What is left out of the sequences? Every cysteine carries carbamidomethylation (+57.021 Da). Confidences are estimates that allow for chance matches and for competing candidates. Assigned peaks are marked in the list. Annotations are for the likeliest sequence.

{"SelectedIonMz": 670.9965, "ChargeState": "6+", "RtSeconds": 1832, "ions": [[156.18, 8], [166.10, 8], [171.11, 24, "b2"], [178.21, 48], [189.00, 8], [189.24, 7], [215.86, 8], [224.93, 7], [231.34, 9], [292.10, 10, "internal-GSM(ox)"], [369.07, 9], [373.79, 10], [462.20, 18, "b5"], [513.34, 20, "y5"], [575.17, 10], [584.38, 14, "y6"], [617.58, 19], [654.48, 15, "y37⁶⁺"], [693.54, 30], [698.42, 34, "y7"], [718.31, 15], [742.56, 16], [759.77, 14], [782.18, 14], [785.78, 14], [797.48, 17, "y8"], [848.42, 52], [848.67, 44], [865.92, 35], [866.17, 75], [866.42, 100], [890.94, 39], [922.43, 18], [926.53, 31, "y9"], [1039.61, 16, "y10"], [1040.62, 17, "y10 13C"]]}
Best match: VAGSM(ox)VASGDM(ox)AHATHPNYPERHEPGHLIEVNAGPVLK [tentative, 60%] or something unlisted [tentative, 40%]

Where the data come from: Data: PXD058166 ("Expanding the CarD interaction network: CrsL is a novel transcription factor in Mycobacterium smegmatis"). Derived from Mycolicibacterium smegmatis. FLAG pull-downs were used to find interaction partners of the essential transcription factor CarD and of ApeB in Mycobacterium smegmatis. Eluates from CarD-FLAG, ApeB-FLAG and untagged wild-type strains were analysed at exponential and stationary growth phase, one run each. Conditions of this sample: material: cells; genotype: ApeB-FLAG; treatment: anhydrotetracycline induction; dose: 10 ng/mL anhydrotetracycline; time: exponential phase (6 h); medium: Middlebrook 7H9 with 0.2% glycerol and 0.05% Tween 80; extract: anti-FLAG immunoprecipitation eluate. Enzyme used for proteolysis: trypsin. Recorded with HCD fragmentation (instrument: Orbitrap Fusion Lumos).